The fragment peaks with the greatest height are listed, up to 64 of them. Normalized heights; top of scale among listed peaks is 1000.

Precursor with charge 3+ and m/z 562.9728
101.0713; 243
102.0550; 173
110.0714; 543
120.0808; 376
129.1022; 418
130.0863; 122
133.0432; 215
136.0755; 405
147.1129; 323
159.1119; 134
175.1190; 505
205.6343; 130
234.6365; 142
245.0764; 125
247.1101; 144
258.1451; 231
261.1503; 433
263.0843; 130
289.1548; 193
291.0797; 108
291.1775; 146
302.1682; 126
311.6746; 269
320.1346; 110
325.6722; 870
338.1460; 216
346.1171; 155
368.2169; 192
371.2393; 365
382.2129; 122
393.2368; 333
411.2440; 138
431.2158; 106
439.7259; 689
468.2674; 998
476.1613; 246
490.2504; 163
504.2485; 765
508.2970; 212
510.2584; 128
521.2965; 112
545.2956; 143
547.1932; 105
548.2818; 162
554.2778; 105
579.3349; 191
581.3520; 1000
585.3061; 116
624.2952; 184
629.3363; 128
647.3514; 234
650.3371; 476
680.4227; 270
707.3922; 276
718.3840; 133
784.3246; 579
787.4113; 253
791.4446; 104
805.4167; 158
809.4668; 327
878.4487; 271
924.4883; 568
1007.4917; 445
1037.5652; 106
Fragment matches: y1+ +R (175.1190); y3+ +HV (411.2440); y4+ +G (468.2674); y4++ (234.6365); y5+ +I (581.3520); y5++ (291.1775); y6+ +V (680.4227); y7+ +E (809.4668); y8+ +D (924.4883); y9+ +I (1037.5652); b3+ +RVH (393.2368); b4+ +Q (521.2965); b4++ (261.1503); b5+ +E (650.3371); b5++ (325.6722); b6++ +I (382.2129); b7+ +D (878.4487); b7++ (439.7259); b8+ +E (1007.4917); b8++ (504.2485); y7-H2O+ (791.4446); b2-NH3++ (120.0808); b7-NH3++ (431.2158); int(DE) (245.0764); imm. Q (101.0713); imm. E (102.0550); imm. H (110.0714)
Putative IDs: {"RVHQEIDEVIGHVR": "99%"}
Error: +0.2 ppm
Protein: Cytochrome P450 2D26 (Cyp2d26, Q8CIM7)
Protein's organism: Mus musculus
Stretches of unproven order: R1-H3, H12-V13
Probable second peptide in the scan: EAHPLVASVC[Carbamidomethyl]NAYEK (3+, m/z 563.28): y1+ (147.1129); b3+ (338.1460); y4+ (510.2584); b5+ (548.2818); y5+ (624.2952); b6+ (647.3514); b7+ (718.3840); y6+ (784.3246); b8+ (805.4167)

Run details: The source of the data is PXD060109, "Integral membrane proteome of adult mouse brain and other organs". The analysed material came from Mus musculus. Sample conditions: genotype: wild type; material: intestine; extract: integral membrane fraction (carbonate-extracted); time: adult. Peptides were generated by digestion with trypsin.